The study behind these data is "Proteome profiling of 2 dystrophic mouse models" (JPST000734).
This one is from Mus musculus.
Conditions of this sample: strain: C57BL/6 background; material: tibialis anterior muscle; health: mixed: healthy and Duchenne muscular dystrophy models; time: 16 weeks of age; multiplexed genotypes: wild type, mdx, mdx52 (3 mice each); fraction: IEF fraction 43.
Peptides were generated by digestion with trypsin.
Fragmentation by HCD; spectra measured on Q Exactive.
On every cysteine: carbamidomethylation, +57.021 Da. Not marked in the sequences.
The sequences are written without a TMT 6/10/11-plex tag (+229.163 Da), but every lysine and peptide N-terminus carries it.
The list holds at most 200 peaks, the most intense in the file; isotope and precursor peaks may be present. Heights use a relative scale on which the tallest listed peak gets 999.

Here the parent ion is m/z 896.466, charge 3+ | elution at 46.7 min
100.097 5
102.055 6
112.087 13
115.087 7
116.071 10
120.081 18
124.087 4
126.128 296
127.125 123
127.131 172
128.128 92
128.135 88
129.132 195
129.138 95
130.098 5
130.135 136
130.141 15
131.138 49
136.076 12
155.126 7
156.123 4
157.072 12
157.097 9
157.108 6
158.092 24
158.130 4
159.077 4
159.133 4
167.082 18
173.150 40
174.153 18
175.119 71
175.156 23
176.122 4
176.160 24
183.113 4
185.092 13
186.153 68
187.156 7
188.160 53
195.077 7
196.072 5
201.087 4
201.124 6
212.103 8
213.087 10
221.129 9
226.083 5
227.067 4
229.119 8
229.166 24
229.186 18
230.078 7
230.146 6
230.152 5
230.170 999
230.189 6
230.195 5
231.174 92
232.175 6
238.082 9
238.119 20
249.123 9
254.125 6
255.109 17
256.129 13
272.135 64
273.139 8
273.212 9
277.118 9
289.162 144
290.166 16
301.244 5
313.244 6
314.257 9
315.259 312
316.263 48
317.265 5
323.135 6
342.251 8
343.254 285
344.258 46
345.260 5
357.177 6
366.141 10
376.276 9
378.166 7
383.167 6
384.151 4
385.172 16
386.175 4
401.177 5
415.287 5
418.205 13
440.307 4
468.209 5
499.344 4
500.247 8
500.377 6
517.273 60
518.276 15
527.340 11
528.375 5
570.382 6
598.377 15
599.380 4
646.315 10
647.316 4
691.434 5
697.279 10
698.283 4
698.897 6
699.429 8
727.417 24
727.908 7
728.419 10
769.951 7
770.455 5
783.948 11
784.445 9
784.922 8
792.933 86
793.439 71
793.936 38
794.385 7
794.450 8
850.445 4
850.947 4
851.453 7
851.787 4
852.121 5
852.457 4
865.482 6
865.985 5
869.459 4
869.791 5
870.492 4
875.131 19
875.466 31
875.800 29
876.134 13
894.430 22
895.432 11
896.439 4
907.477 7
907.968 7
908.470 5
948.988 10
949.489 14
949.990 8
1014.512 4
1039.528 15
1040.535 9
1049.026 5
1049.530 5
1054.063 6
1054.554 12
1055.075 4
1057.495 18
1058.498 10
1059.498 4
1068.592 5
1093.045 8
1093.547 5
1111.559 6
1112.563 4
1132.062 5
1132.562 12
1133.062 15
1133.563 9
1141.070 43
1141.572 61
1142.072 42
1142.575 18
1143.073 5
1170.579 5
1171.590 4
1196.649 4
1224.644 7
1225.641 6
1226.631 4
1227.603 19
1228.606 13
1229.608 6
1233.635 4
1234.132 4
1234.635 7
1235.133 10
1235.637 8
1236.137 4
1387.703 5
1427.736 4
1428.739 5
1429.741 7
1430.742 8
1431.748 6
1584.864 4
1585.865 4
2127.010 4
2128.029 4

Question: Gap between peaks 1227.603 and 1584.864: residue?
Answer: The gap is 357.261, which matches lysine (K) with a TMT 6/10/11-plex tag, residue mass 357.258.

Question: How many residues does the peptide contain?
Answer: The peptide is 19 residues long.

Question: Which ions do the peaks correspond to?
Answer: {"102.055": "imm. E", "112.087": "imm. R-NH3", "120.081": "imm. F", "126.128": "reporter ion", "127.125": "reporter ion", "127.131": "reporter ion", "128.128": "reporter ion", "128.135": "reporter ion", "129.132": "reporter ion", "129.138": "reporter ion", "130.135": "reporter ion", "130.141": "reporter ion", "131.138": "reporter ion", "136.076": "imm. Y", "157.097": "int(PS-CO)", "157.108": "y1-H2O", "158.092": "y1-NH3", "159.077": "int(SA)", "167.082": "int(PS-H2O)", "175.119": "y1", "176.122": "y1 isotope", "185.092": "int(PS)", "201.087": "int(AE)", "201.124": "int(EV-CO)", "221.129": "int(TF-CO)", "229.119": "int(EV)", "230.078": "int(ND)", "230.170": "tag ion", "231.174": "tag ion isotope", "232.175": "tag ion 2nd isotope", "238.119": "int(PSA-H2O)", "249.123": "int(TF)", "256.129": "int(PSA)", "272.135": "y2-NH3", "273.139": "y2-NH3 isotope", "277.118": "int(FE)", "289.162": "y2", "290.166": "y2 isotope", "315.259": "a1", "316.263": "a1 isotope", "317.265": "a1 2nd isotope", "343.254": "b1", "344.258": "b1 isotope", "345.260": "b1 2nd isotope", "378.166": "int(TFE)", "385.172": "int(PSAE)", "386.175": "int(PSAE) isotope", "401.177": "y3-NH3", "415.287": "int(KG)", "418.205": "y3", "440.307": "b2", "499.344": "a3", "500.247": "y4-NH3", "517.273": "y4", "518.276": "y4 isotope", "527.340": "b3", "570.382": "a4", "598.377": "b4", "599.380": "b4 isotope", "646.315": "y5", "647.316": "y5 isotope", "691.434": "int(KGLY)", "699.429": "a5", "727.417": "b5", "728.419": "b5 isotope", "792.933": "y11++", "793.439": "y11++ isotope", "793.936": "y11++ 2nd isotope", "850.445": "y12++", "850.947": "y12++ isotope", "851.453": "y12++ 2nd isotope", "875.131": "p-CH4SO+++", "875.466": "p-CH4SO+++ isotope", "875.800": "p-CH4SO+++ 2nd isotope", "876.134": "p-CH4SO+++ 3rd isotope", "894.430": "y7", "895.432": "y7 isotope", "896.439": "y7 2nd isotope", "1039.528": "b8-CH4SO", "1040.535": "b8-CH4SO isotope", "1057.495": "y8", "1058.498": "y8 isotope", "1059.498": "y8 2nd isotope", "1170.579": "y9", "1171.590": "y9 isotope", "1227.603": "y10", "1228.606": "y10 isotope", "1229.608": "y10 2nd isotope", "1584.864": "y11", "1585.865": "y11 isotope"}

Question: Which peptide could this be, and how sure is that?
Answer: IPSAEM(ox)NDKGLYTFEVENR (near certain, 99%)

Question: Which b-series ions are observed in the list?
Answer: b1, b2, b3, b4 and b5.

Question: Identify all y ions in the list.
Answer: y1, y2, y3, y4, y5, y7, y8, y9, y10, y11 and y12.

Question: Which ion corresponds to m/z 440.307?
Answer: Ion: b2. m/z: 440.307. Corresponds to the first 2 residues (IP), charge 1+.

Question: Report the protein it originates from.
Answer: Titin (Ttn, A2ASS6), residues 7592 to 7610.